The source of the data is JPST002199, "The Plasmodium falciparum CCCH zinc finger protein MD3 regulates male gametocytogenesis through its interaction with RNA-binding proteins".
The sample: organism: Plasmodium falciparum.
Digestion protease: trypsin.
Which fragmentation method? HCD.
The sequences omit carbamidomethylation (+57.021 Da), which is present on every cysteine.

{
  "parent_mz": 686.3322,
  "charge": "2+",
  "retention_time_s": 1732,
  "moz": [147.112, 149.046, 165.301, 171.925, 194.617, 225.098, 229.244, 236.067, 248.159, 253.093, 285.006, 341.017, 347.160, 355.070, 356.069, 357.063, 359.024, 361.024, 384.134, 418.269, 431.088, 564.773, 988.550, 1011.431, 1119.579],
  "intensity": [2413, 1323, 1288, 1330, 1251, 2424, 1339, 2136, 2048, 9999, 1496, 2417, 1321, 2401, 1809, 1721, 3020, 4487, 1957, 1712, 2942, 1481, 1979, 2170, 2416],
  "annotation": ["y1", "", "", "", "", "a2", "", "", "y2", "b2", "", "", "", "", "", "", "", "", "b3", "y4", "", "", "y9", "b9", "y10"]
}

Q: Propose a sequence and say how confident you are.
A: DHMNDIDLGLTK, probability 99%

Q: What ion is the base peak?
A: The signal at m/z 253.093 is annotated b2: the first 2 residues (DH), charge 1+.

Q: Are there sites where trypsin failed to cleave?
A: None present.